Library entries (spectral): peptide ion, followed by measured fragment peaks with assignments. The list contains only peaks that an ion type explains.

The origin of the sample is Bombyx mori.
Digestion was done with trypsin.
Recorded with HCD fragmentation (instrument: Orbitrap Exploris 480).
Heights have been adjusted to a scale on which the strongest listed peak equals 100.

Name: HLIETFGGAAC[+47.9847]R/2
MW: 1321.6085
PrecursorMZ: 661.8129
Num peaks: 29
158.093 3 y1-NH3+
175.119 100 y1+
223.156 44 a2+
251.150 53 b2+
326.113 50 y2+
346.224 18 b3-H2O+
364.235 13 b3+
397.150 28 y3+
468.188 14 y4+
493.278 8 b4+
525.209 15 y5+
576.314 4 b5-H2O+
582.230 30 y6+
594.324 5 b5+
713.401 2 a6+
723.385 4 b6-H2O+
729.300 10 y7+
741.394 4 b6+
798.415 2 b7+
830.346 6 y8+
855.440 4 b8+
898.482 3 a9+
908.462 1 b9-H2O+
926.474 7 b9+
941.377 3 y9-H2O+
979.501 2 b10-H2O+
997.511 11 b10+
1054.471 2 y10-H2O+
1072.475 4 y10+
Estimated probability: 90%

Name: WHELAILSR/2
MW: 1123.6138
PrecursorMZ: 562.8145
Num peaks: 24
158.092 3 y1-NH3+
159.092 29 imm. W
175.119 17 y1+
239.114 6 int(HE-CO)
245.125 6 y2-NH3+
249.099 3 int(HE-H2O)
262.151 4 y2+
267.109 16 int(HE)
296.151 8 a2+
314.171 5 int(ELA)
324.146 58 b2+
358.208 5 y3-NH3+
375.235 7 y3+
427.258 3 int(ELAI)
451.233 3 int(HELA)
453.189 16 b3+
469.775 36 y8++
488.321 8 y4+
554.302 40 prec-NH3++
559.357 24 y5+
672.442 51 y6+
783.476 7 y7-H2O+
801.484 100 y7+
938.542 14 y8+
Estimated probability: 99%